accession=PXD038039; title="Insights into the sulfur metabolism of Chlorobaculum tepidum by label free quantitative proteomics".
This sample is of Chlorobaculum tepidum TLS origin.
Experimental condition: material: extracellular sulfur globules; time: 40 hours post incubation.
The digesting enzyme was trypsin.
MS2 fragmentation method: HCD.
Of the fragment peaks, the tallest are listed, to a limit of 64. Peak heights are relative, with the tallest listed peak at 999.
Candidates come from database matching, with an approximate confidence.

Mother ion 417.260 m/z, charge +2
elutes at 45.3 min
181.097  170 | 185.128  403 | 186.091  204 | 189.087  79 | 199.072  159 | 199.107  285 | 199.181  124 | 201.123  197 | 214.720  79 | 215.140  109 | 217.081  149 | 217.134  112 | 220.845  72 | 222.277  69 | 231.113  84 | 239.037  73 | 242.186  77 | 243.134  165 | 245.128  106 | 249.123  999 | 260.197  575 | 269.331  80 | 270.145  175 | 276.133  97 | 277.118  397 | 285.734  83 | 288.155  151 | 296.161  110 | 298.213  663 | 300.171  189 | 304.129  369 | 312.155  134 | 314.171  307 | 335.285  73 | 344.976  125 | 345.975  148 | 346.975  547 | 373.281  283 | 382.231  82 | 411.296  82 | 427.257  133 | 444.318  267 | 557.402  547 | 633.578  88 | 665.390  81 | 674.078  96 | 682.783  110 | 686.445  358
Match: FELALLK
Est. probability: 0.99
PTMs: none | Bonds covered: 5 of 6 | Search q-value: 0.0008 | From protein: DNA polymerase III subunit gamma/tau (dnaZX, Q8KCT6) | Taxon: Chlorobaculum tepidum | Observed mass: 832.505 Da | Order not shown by the fragments: L6-K7
Ion assignments: y2-H2O (242.186), a2 (249.123), y2 (260.197), b2 (277.118), ELA-H2O internal (296.161), LAL internal (298.213), ELA internal (314.171), y3 (373.281), LALL internal (411.296), ELAL internal (427.257), y4 (444.318), y5 (557.402), y6 (686.445)